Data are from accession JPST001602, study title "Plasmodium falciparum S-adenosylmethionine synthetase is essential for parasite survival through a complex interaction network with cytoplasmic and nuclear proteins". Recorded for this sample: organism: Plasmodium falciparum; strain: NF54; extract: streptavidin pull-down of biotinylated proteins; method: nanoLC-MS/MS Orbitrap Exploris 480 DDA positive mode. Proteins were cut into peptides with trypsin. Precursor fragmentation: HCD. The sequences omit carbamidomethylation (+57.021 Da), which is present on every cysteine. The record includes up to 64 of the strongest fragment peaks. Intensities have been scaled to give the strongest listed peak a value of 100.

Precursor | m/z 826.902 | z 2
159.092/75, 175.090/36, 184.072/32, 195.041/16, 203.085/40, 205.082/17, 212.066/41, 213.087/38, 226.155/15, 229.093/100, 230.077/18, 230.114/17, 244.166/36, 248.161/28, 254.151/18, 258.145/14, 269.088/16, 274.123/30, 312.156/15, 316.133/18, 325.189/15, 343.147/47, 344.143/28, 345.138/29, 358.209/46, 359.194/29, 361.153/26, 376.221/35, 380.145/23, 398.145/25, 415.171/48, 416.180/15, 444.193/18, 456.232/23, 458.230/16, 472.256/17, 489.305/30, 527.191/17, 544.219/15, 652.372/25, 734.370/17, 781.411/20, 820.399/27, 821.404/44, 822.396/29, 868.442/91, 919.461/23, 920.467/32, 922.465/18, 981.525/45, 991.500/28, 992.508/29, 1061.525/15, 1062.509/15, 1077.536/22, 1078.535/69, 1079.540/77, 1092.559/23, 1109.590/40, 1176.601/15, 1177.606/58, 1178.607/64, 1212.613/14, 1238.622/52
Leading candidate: NNWEQISEYIQTK
Posterior probability: 99%
Mods: none
Formula: C73H109N19O25
Calculated monoisotopic mass: 1651.7842 Da
Explained intensity: 40%
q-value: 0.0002
Fragment ions:
159.092/75 immonium W, 175.090/36 unassigned, 184.072/32 unassigned, 195.041/16 unassigned, 203.085/40 unassigned, 205.082/17 unassigned, 212.066/41 b2-NH3, 213.087/38 unassigned, 226.155/15 unassigned, 229.093/100 b2, 230.077/18 unassigned, 230.114/17 unassigned, 244.166/36 unassigned, 248.161/28 y2, 254.151/18 unassigned, 258.145/14 unassigned, 269.088/16 unassigned, 274.123/30 unassigned, 312.156/15 unassigned, 316.133/18 unassigned, 325.189/15 unassigned, 343.147/47 unassigned, 344.143/28 unassigned, 345.138/29 unassigned, 358.209/46 y3-H2O, 359.194/29 y3-NH3, 361.153/26 unassigned, 376.221/35 y3, 380.145/23 int SEY, 398.145/25 b3-NH3, 415.171/48 b3, 416.180/15 unassigned, 444.193/18 unassigned, 456.232/23 unassigned, 458.230/16 unassigned, 472.256/17 unassigned, 489.305/30 y4, 527.191/17 b4-NH3, 544.219/15 b4, 652.372/25 y5, 734.370/17 unassigned, 781.411/20 y6, 820.399/27 unassigned, 821.404/44 unassigned, 822.396/29 unassigned, 868.442/91 y7, 919.461/23 unassigned, 920.467/32 unassigned, 922.465/18 unassigned, 981.525/45 y8, 991.500/28 unassigned, 992.508/29 unassigned, 1061.525/15 unassigned, 1062.509/15 unassigned, 1077.536/22 unassigned, 1078.535/69 unassigned, 1079.540/77 unassigned, 1092.559/23 y9-NH3, 1109.590/40 y9, 1176.601/15 unassigned, 1177.606/58 unassigned, 1178.607/64 unassigned, 1212.613/14 unassigned, 1238.622/52 y10